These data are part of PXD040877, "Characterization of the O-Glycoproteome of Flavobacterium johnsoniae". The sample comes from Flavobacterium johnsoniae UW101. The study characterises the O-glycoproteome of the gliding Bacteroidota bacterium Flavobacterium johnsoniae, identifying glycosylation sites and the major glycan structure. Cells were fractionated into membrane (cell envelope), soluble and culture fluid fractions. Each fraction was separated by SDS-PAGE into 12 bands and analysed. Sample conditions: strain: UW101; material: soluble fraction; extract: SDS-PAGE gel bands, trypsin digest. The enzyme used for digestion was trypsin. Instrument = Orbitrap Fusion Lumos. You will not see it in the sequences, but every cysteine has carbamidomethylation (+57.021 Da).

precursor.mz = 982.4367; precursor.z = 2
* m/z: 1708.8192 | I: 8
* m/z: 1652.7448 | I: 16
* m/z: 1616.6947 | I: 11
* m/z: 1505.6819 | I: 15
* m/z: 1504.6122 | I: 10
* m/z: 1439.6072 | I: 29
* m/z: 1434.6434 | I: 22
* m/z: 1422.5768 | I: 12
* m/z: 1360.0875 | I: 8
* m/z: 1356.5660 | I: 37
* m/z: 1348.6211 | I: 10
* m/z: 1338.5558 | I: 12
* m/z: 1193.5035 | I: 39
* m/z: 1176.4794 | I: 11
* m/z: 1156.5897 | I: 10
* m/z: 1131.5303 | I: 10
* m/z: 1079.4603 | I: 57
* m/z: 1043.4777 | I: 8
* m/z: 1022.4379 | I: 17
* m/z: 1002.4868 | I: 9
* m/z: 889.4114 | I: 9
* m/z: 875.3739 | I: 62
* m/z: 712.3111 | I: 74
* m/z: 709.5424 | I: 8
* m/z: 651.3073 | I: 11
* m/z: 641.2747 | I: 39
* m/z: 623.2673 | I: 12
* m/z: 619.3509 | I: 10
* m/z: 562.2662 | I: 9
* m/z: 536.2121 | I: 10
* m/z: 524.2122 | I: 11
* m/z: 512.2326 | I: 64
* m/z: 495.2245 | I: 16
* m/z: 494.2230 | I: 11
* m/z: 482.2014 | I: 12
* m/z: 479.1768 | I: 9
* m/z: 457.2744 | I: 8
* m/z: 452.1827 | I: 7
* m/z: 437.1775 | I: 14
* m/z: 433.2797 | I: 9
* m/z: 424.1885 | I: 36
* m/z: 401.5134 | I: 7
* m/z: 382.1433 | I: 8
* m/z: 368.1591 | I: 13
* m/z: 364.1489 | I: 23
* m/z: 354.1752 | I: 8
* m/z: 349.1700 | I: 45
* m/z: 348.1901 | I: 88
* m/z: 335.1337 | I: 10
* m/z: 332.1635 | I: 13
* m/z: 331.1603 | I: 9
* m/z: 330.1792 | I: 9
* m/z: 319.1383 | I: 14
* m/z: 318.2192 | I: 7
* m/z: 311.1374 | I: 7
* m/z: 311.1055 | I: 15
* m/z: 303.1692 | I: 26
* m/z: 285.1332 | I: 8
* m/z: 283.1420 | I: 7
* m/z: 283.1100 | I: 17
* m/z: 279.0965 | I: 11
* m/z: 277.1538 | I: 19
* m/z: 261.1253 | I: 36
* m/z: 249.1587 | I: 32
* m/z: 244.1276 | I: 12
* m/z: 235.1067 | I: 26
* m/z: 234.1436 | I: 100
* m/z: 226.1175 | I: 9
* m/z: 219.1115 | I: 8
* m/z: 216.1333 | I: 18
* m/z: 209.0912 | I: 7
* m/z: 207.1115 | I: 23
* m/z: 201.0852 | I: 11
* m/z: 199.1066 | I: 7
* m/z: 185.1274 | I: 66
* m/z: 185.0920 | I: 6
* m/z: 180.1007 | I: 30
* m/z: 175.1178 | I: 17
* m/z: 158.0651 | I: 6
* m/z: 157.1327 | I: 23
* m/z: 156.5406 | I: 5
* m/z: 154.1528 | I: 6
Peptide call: IAYLM[Oxidation]YNGFYAEYDSK (99%)
Elemental formula: C92H126N18O28S; Calculated mass: 1962.8710 Da; Error: -6.2 ppm; Intensity explained: 74%; Protein: Peptidase S41, subfamily S41A unassigned peptidases (Fjoh_0093, A5FNT1); Protein positions: 228-243; Species: Flavobacterium johnsoniae; Measured neutral mass: 1962.859 Da
Marked peaks:
234.1436	y2
348.1901	b3
712.3111	y6
185.1274	b2
512.2326	y4
875.3739	y7
1079.4603	y9
349.1700	y3
641.2747	y5
1193.5035	y10
1356.5660	y11
424.1885	int. YLM[Oxidation]
261.1253	int. LM[Oxidation]
249.1587	int. YL-28
1439.6072	y12-64
235.1067	int. AY
157.1327	a2
364.1489	int. YAE
207.1115	int. AY-28
1434.6434	b12-18
277.1538	int. YL
216.1333	y2-18
1022.4379	y8
283.1100	int. M[Oxidation]Y-28
495.2245	int. AYLM[Oxidation]
311.1055	int. M[Oxidation]Y
319.1383	int. NGF
368.1591	int. GFY
1338.5558	y11-18
482.2014	int. YNGF
623.2673	y5-18
494.2230	y4-18
201.0852	int. AE
1176.4794	y10-17
279.0965	int. YD
1616.6947	y13
335.1337	int. YNG
330.1792	b3-18
331.1603	y3-18
479.1768	int. AEYD
311.1374	int. FY
283.1420	int. FY-28